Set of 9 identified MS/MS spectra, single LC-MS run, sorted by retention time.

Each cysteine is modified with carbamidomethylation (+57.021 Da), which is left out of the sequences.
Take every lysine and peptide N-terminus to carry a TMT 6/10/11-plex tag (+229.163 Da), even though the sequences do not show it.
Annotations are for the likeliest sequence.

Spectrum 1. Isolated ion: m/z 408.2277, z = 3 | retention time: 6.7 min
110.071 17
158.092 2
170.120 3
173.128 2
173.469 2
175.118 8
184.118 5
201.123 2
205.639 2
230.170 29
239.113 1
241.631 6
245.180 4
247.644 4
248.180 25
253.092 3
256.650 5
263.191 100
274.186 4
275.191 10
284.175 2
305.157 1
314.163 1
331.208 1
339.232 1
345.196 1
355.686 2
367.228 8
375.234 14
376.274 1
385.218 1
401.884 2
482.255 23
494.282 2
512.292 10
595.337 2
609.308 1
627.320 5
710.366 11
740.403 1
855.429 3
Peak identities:
175.118: y1
274.186: y2
375.234: y3
512.292: y4
256.650: y4 2+
627.320: y5
314.163: y5 2+
740.403: y6
855.429: y7
367.228: b1
184.118: b1 2+
482.255: b2
241.631: b2 2+
595.337: b3
710.366: b4
355.686: b4 2+
158.092: y1-NH3
494.282: y4-H2O
247.644: y4-H2O 2+
609.308: y5-H2O
305.157: y5-H2O 2+
339.232: a1
401.884: parent-H2O 3+
173.128: int. TV-CO
201.123: int. TV
239.113: int. HT
253.092: int. DH
110.071: immonium H
230.170: cleaved tag
Ranked matches:
1. HDLDHTVR with an M+1 precursor (0.90)
Calculated mass: 1220.6465 Da | Protein match: Nucleoporin NUP57 (NUP57, G0S0R2) | Species: Chaetomium thermophilum

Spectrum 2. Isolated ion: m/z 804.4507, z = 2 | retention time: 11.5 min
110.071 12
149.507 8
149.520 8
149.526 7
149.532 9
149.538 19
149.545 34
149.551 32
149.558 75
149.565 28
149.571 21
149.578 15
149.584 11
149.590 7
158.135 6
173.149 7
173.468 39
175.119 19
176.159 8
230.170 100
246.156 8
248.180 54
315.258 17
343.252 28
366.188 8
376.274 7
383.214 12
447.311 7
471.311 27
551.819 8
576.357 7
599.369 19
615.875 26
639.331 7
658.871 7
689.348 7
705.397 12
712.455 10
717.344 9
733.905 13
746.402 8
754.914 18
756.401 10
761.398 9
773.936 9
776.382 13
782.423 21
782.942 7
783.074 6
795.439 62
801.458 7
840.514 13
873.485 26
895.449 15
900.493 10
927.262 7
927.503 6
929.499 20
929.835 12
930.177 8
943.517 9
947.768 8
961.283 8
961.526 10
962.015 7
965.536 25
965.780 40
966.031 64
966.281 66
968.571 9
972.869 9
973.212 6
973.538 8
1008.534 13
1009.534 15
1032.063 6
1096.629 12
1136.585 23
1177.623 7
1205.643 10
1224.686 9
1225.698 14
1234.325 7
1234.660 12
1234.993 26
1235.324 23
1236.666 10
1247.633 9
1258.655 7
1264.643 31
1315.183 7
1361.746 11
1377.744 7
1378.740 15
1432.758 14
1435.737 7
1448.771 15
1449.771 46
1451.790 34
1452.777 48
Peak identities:
175.119: y1
246.156: y2
383.214: y3
639.331: y5
895.449: y7
1008.534: y8
1136.585: y9
1264.643: y10
343.252: b1
471.311: b2
599.369: b3
712.455: b4
840.514: b5
968.571: b6
1096.629: b7
1224.686: b8
1361.746: b9
366.188: y3-NH3
1247.633: y10-NH3
315.258: a1
795.439: parent-NH3 2+
110.071: immonium H
230.170: cleaved tag
1009.534: y8 iso1
1225.698: b8 iso1
Ranked matches:
1. LQQLQQQQHAR with an M+1 precursor (0.99)
Calculated mass: 1605.8902 Da | Protein match: LIM-domain binding protein-domain-containing protein (CTHT_0004980, G0RY08) | Species: Chaetomium thermophilum

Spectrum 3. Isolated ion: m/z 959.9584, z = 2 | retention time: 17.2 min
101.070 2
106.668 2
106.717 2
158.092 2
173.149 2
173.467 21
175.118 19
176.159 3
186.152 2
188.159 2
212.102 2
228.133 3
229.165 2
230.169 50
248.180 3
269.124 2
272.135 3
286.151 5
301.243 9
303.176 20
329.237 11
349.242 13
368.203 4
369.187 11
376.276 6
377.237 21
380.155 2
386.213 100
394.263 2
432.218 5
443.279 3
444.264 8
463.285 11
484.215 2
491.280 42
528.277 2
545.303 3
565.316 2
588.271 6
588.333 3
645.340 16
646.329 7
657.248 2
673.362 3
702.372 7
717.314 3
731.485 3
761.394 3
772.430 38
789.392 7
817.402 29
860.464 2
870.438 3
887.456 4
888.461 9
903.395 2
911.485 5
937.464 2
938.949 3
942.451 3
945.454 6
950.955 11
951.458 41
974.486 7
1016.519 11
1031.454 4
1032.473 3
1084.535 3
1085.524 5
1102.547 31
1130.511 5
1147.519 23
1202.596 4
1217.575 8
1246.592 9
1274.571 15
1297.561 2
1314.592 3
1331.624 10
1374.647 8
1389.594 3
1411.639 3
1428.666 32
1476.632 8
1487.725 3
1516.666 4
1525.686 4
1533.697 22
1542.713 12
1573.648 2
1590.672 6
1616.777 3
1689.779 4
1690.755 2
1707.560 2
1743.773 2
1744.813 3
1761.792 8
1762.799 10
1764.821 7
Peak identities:
175.118: y1
386.213: y3
588.271: y5
717.314: y6
903.395: y7
1031.454: y8
1130.511: y9
1274.571: y11
1389.594: y12
1476.632: y13
1590.672: y14
329.237: b1
443.279: b2
645.340: b4
789.392: b6
888.461: b7
1016.519: b8
1202.596: b9
1331.624: b10
1533.697: b12
158.092: y1-NH3
272.135: y2-NH3
368.203: y3-H2O
369.187: y3-NH3
484.215: y4-NH3
1573.648: y14-NH3
1516.666: b12-NH3
301.243: a1
761.394: a6
860.464: a7
950.955: parent-H2O 2+
212.102: int. PN
228.133: int. VQ
101.070: immonium Q
230.169: cleaved tag
Ranked matches:
1. VNSN[Deamidated]GSVQWESDPNR (0.99)
Calculated mass: 1917.9020 Da | Protein match: Glucoamylase (CTHT_0002240, G0RZA2) | Species: Chaetomium thermophilum

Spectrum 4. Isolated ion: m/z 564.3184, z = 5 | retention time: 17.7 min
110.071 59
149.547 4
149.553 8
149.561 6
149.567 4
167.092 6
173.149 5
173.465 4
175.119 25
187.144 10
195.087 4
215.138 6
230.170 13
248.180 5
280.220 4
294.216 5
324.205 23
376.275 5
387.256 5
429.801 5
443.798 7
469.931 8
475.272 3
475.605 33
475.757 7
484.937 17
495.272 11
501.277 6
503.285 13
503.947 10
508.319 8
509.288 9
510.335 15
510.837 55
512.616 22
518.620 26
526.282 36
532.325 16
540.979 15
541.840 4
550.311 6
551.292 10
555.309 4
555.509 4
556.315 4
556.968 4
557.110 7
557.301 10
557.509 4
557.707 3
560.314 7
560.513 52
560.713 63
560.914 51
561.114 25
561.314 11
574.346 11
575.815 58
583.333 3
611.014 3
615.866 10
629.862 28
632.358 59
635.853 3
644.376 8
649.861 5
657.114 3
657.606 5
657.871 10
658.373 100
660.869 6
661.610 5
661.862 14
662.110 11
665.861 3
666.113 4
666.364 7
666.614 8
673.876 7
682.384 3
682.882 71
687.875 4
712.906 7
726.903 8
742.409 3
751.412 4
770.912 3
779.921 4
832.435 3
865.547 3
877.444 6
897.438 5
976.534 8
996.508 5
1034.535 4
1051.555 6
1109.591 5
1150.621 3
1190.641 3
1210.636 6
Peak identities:
175.119: y1
324.205: y3 2+
475.757: y6 2+
1051.555: y7
526.282: y7 2+
1150.621: y8
575.815: y8 2+
632.358: y9 2+
682.882: y10 2+
751.412: y11 2+
501.277: y11 3+
779.921: y12 2+
294.216: b1 2+
387.256: b2 2+
443.798: b3 2+
508.319: b4 2+
629.862: b6 2+
658.373: b7 2+
726.903: b8 2+
484.937: b8 3+
518.620: b9 3+
556.315: b10 3+
832.435: y5-NH3
1034.535: y7-NH3
673.876: y10-H2O 2+
742.409: y11-H2O 2+
770.912: y12-H2O 2+
649.861: b7-NH3 2+
560.513: parent-H2O 5+
560.713: parent-NH3 5+
167.092: int. GH-CO
187.144: int. TL-CO
195.087: int. GH
215.138: int. TL
110.071: immonium H
230.170: cleaved tag
560.914: parent-NH3 5+ iso1
561.114: parent-NH3 5+ iso2
561.314: parent-NH3 5+ iso3
Ranked matches:
1. KWLEDQGHTLVTTSDKDR with an M+1 precursor (0.99)
Calculated mass: 2815.5437 Da | Protein match: Formate dehydrogenase (FDH, G0SGU4) | Species: Chaetomium thermophilum

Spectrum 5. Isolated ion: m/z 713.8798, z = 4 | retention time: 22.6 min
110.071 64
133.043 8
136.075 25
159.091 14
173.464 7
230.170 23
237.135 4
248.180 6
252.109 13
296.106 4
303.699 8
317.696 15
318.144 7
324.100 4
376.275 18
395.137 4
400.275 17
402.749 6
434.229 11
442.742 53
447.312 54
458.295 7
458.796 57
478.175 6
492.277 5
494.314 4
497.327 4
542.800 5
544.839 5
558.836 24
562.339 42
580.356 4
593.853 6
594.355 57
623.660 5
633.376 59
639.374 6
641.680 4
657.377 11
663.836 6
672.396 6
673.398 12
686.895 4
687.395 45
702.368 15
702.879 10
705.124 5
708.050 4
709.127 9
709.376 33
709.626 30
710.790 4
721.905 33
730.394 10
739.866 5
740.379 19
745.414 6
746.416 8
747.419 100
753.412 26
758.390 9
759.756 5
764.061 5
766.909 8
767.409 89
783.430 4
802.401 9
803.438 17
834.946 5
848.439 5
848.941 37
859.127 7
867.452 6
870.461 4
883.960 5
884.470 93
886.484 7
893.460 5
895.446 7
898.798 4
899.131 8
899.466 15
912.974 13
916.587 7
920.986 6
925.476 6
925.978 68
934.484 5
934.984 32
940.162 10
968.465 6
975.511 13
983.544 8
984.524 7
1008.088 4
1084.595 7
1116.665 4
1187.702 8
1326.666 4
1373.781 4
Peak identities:
376.275: y1
447.312: y2
562.339: y3
633.376: y4
747.419: y5
884.470: y6
442.742: y6 2+
983.544: y7
492.277: y7 2+
1084.595: y8
542.800: y8 2+
739.866: y11 2+
968.465: y15 2+
916.587: b4
458.796: b4 2+
494.314: b5 2+
1116.665: b6
558.836: b6 2+
1187.702: b7
594.355: b7 2+
1373.781: b8
687.395: b8 2+
767.409: b9 2+
848.941: b10 2+
934.984: b12 2+
984.524: b13 2+
702.368: b14 3+
740.379: b15 3+
764.061: b16 3+
802.401: b17 3+
730.394: y5-NH3
867.452: y6-NH3
434.229: y6-NH3 2+
925.978: b12-H2O 2+
975.511: b13-H2O 2+
709.127: parent-H2O 4+
709.376: parent-NH3 4+
237.135: int. VH
252.109: int. HN
296.106: int. CY-CO
324.100: int. CY
395.137: int. CYA
110.071: immonium H
133.043: immonium C(cam)
136.075: immonium Y
159.091: immonium W
230.170: cleaved tag
709.626: parent-NH3 4+ iso1
Ranked matches:
1. TKLDAEAWCYATVHNADAK with an M+1 precursor (0.99)
Calculated mass: 2850.4943 Da | Protein match: Band 7 domain-containing protein (CTHT_0019930, G0S372) | Species: Chaetomium thermophilum

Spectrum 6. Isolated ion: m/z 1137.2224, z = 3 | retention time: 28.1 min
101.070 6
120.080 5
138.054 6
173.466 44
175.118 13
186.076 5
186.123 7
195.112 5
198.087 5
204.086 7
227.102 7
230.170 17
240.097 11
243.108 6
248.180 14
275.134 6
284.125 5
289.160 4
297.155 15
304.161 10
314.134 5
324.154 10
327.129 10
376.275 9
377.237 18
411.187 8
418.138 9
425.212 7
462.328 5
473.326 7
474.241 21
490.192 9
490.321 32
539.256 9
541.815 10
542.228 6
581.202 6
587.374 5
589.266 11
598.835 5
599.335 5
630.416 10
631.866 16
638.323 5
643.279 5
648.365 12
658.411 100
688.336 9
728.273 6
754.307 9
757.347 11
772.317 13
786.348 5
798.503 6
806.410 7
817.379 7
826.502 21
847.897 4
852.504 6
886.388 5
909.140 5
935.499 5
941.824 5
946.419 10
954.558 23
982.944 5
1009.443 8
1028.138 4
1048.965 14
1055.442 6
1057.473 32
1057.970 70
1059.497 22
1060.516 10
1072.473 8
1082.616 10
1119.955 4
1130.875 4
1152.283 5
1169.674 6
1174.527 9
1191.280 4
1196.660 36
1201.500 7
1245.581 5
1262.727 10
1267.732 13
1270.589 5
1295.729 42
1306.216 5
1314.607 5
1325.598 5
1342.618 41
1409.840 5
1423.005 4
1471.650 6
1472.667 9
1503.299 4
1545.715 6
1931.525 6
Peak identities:
175.118: y1
289.160: y2
474.241: y4
589.266: y5
688.336: y6
817.379: y7
946.419: y8
1059.497: y9
1174.527: y10
1342.618: y12
1471.650: y13
1057.473: y19 2+
377.237: b1
490.321: b2
587.374: b3
658.411: b4
826.502: b6
954.558: b7
1082.616: b8
1196.660: b9
1295.729: b10
1325.598: y12-NH3
462.328: a2
630.416: a4
798.503: a6
1267.732: a10
1130.875: parent-H2O 3+
195.112: int. PP
227.102: int. PE
243.108: int. QN
284.125: int. PAD
297.155: int. PAQ
314.134: int. PES
324.154: int. PPE
411.187: int. PPES
425.212: int. PAQQ
539.256: int. PAQQN
542.228: int. PPESM
638.323: int. PAQQNV
101.070: immonium Q
120.080: immonium F
230.170: cleaved tag
1057.970: y19 2+ iso1
Ranked matches:
1. FLPAPAQQNVPPESMTEPADLEEVDNANR with an M+1 precursor (0.99)
Calculated mass: 3407.6506 Da | Protein match: Mitochondrial protein import protein mas5-like protein (CTHT_0067190, G0SGQ5) | Species: Chaetomium thermophilum

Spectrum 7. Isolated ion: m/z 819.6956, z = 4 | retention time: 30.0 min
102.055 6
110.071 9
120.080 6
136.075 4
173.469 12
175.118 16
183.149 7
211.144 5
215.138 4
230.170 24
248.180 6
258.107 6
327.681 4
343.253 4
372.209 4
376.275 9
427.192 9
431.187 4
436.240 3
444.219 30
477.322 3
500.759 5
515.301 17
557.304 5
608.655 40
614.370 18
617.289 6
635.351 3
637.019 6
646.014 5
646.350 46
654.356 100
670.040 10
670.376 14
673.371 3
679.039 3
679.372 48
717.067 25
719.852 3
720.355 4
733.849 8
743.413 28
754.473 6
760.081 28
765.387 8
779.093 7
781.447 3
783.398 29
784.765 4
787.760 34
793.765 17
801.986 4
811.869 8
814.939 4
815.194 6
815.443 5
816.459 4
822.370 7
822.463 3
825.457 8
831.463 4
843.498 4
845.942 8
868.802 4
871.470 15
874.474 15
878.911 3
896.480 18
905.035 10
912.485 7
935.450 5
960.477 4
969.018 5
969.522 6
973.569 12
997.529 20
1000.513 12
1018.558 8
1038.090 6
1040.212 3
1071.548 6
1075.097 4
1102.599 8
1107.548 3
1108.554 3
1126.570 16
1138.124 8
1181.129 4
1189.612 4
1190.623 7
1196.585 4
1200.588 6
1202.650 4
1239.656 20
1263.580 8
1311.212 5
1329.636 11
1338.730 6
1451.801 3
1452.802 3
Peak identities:
175.118: y1
444.219: y4
557.304: y5
654.356: y6
327.681: y6 2+
783.398: y7
896.480: y8
997.529: y9
1126.570: y10
1239.656: y11
1338.730: y12
1451.801: y13
905.035: y14 2+
973.569: y15 2+
1038.090: y16 2+
1102.599: y17 2+
1138.124: y18 2+
1202.650: y19 2+
343.253: b1
515.301: b3
614.370: b4
743.413: b5
871.470: b6
1000.513: b7
1071.548: b8
1200.588: b9
1329.636: b10
733.849: b11 2+
912.485: b12 2+
608.655: b12 3+
969.018: b13 2+
646.350: b13 3+
1018.558: b14 2+
679.372: b14 3+
1075.097: b15 2+
717.067: b15 3+
760.081: b16 3+
793.765: b17 3+
831.463: b18 3+
1311.212: b19 2+
874.474: b19 3+
427.192: y4-NH3
765.387: y7-H2O
1108.554: y10-H2O
1181.129: b17-H2O 2+
814.939: parent-H2O 4+
815.194: parent-NH3 4+
183.149: int. PL-CO
211.144: int. PL
215.138: int. TL
258.107: int. EQ
102.055: immonium E
110.071: immonium H
230.170: cleaved tag
815.443: parent-NH3 4+ iso1
969.522: b13 2+ iso1
1452.802: y13 iso1
Ranked matches:
1. IGDVEQEAEEHKLVLETLEPLPGDR with an M+1 precursor (0.99)
Calculated mass: 3273.7498 Da | Protein match: Prefoldin subunit 2 (CTHT_0053930, G0SBK7) | Species: Chaetomium thermophilum

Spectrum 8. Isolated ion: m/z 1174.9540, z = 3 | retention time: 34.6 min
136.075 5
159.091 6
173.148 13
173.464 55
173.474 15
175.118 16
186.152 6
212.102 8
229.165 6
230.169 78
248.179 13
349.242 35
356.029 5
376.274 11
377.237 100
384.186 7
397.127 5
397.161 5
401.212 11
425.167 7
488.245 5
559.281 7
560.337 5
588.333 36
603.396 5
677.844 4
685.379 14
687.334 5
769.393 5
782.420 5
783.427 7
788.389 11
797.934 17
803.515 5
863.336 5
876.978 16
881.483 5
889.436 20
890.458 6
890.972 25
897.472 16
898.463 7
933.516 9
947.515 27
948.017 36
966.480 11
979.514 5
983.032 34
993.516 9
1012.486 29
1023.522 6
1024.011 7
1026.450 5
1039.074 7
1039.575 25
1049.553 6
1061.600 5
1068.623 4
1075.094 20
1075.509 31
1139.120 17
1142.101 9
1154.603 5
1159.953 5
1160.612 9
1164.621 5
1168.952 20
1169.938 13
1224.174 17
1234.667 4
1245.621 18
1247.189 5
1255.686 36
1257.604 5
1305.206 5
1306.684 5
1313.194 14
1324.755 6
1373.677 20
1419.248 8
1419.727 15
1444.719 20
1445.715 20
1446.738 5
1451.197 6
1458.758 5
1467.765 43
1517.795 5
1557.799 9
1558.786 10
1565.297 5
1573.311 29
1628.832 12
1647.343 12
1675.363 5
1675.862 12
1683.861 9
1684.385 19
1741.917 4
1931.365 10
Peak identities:
175.118: y1
401.212: y3
488.245: y4
559.281: y5
687.334: y6
788.389: y7
889.436: y8
1075.509: y9
1245.621: y11
1373.677: y12
1444.719: y13
1557.799: y14
1628.832: y15
1741.917: y16
1255.686: y20 2+
1313.194: y21 2+
1419.248: y23 2+
1467.765: y24 2+
1573.311: y26 2+
377.237: b1
588.333: b3
685.379: b4
897.472: b6
1012.486: b7
797.934: b10 2+
890.972: b11 2+
947.515: b12 2+
983.032: b13 2+
1039.575: b14 2+
1075.094: b15 2+
1139.120: b16 2+
1224.174: b18 2+
1517.795: b23 2+
384.186: y3-NH3
1458.758: y24-H2O 2+
349.242: a1
560.337: a3
1168.952: parent-NH3 3+
212.102: int. PN
425.167: int. PPDD
782.420: int. PPDDK
159.091: immonium W
230.169: cleaved tag
783.427: int. PPDDK iso1
948.017: b12 2+ iso1
1445.715: y13 iso1
Ranked matches:
1. FPNPPDDKPQWLALAQAVWTTQASPER with an M+1 precursor (0.99)
Calculated mass: 3520.8509 Da | Protein match: Mannan endo-1,6-alpha-mannosidase (CTHT_0020800, G0S3F2) | Species: Chaetomium thermophilum

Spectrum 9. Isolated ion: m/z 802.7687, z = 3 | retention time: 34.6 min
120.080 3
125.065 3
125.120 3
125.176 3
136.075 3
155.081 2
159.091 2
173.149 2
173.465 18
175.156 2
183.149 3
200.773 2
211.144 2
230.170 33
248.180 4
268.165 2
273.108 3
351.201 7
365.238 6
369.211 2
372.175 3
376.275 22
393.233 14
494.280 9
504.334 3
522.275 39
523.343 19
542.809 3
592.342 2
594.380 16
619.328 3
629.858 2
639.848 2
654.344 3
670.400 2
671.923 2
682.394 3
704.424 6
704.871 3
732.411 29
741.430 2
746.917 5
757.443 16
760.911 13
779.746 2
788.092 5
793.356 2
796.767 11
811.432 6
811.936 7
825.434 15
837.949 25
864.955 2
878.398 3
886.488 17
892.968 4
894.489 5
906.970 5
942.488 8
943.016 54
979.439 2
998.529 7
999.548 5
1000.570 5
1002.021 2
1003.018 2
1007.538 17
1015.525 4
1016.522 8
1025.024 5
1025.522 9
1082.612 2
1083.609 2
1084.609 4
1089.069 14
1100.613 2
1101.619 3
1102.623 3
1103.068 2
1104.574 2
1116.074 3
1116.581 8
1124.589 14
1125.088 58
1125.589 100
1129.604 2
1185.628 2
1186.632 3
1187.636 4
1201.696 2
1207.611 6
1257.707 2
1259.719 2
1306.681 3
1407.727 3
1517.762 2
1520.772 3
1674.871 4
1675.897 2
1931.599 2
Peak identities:
376.275: y1
523.343: y2
594.380: y3
757.443: y4
1207.611: y8
1306.681: y9
1407.727: y10
760.911: y11 2+
837.949: y13 2+
894.489: y14 2+
943.016: y15 2+
1007.538: y16 2+
393.233: b1
522.275: b2
619.328: b3
732.411: b4
886.488: b6
1100.613: b8
998.529: y16-H2O 2+
1082.612: b8-H2O
365.238: a1
494.280: a2
796.767: parent-H2O 3+
155.081: int. PG
183.149: int. PL-CO
211.144: int. PL
268.165: int. LPG
369.211: int. PGLT
120.080: immonium F
136.075: immonium Y
230.170: cleaved tag
1083.609: b8-H2O iso1
Ranked matches:
1. YEPLPGLTVGLEEYAFK with a sodium ion in place of a proton (+21.982 Da) (unlocalised) (0.90)
Protein match: Cytochrome b-c1 complex subunit 2, mitochondrial (CTHT_0007240, G0RYM7) | Species: Chaetomium thermophilum

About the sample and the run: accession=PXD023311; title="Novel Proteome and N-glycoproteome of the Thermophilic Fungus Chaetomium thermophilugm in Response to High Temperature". Organism(s): Thermochaetoides thermophila. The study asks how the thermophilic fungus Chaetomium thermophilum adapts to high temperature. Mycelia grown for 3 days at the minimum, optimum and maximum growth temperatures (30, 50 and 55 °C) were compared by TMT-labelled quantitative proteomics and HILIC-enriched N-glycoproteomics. Sample details: strain: CGMCC 3.17990; material: mycelium; medium: CCM medium; time: 3 days growth; temperature: 30, 50 and 55 °C mixed in one TMT set; fraction: 5. The peptides come from proteins digested with trypsin. Instrument: Q Exactive Plus; fragmentation: HCD.